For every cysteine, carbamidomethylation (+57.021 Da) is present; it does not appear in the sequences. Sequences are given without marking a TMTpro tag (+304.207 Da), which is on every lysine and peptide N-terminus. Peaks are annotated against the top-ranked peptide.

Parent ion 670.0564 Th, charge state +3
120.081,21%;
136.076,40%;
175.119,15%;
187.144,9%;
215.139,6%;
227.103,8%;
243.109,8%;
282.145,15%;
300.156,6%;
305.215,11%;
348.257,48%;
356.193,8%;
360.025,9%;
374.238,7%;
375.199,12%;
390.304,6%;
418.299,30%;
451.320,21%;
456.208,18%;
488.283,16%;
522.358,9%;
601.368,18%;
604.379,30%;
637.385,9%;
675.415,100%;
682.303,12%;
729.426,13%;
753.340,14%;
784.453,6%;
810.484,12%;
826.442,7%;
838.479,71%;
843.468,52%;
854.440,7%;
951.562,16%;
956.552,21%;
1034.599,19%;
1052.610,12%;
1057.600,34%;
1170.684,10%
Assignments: imm Y at 136.076, y1+ at 175.119, internal LT-CO at 187.144, internal LT at 215.139, internal NQ at 243.109, whole tag at 305.215, internal INQ at 356.193, y3+ at 375.199, a1+ at 390.304, b1+ at 418.299, y4+ at 488.283, y5+ at 601.368, b2+ at 604.379, b3+ at 675.415, y6+ at 729.426, a4+ at 810.484, y7-NH3+ at 826.442, b4+ at 838.479, y7+ at 843.468, b5+ at 951.562, y8+ at 956.552, b6-H2O+ at 1034.599, b6+ at 1052.610, y9+ at 1057.600, y10+ at 1170.684
Ranked matches:
#1 LWAYLTINQLLAER (confidence 0.99)
Mods: only the fixed ones; Elemental formula: C88[13C]7H151N21[15N]2O24; Monoisotopic mass: 2007.1478 Da; Precursor error: -0.2 ppm; Intensity explained: 73%; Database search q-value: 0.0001

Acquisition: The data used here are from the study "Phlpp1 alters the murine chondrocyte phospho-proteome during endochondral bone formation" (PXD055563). Material from Mus musculus was analysed. Experimental condition: material: chondrocytes; extract: total protein (unenriched); fraction: 07. Proteins were cut into peptides with trypsin. Source instrument: Orbitrap Fusion Lumos.